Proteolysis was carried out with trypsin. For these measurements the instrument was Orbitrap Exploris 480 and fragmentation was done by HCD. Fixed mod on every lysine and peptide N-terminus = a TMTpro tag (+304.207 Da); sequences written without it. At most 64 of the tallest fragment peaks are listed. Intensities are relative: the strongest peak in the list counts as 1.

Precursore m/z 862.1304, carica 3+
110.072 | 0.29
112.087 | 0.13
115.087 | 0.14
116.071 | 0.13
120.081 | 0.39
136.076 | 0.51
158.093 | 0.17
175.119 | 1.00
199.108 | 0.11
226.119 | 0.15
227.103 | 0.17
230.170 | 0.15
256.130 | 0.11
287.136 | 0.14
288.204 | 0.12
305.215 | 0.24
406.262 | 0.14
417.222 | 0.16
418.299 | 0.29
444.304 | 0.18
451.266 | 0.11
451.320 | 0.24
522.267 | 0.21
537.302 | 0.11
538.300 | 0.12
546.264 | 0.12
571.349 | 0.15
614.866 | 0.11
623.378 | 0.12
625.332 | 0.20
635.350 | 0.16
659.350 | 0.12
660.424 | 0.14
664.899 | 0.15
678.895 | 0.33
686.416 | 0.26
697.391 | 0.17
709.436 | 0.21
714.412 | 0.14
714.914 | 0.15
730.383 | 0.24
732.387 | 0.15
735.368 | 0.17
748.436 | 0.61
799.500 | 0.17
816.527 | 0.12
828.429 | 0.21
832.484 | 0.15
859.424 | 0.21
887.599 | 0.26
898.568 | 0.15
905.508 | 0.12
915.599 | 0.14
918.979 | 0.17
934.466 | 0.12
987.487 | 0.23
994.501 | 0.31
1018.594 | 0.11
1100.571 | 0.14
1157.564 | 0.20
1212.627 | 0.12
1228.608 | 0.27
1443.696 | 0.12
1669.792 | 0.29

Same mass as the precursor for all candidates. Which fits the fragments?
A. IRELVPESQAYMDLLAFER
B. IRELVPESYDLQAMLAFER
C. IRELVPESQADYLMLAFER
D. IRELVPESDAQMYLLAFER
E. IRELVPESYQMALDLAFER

Select A (IRELVPESQAYMDLLAFER). b and y ion matches: 18 for A, 11 for B, 15 for C, 13 for D and 11 for E.

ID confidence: 99%
Fragment annotation:
175.119 → y1
748.436 → y6
136.076 → immonium Y
120.081 → immonium F
678.895 → b9 2+
994.501 → y8
418.299 → b1
1669.792 → y14
1228.608 → y10
887.599 → a5
686.416 → b3-NH3
305.215 → tag ion
522.267 → y4
1157.564 → y9
799.500 → b4-NH3
158.093 → y1-NH3
227.103 → internal PE
918.979 → b13 2+
635.350 → y5
226.119 → y3 2+
898.568 → b5-NH3
714.914 → b10 2+ isotope
571.349 → b7 2+
714.412 → b10 2+
915.599 → b5
287.136 → y2-NH3
112.087 → immonium R-NH3
816.527 → b4
1443.696 → y12
614.866 → b8 2+
199.108 → internal PE-CO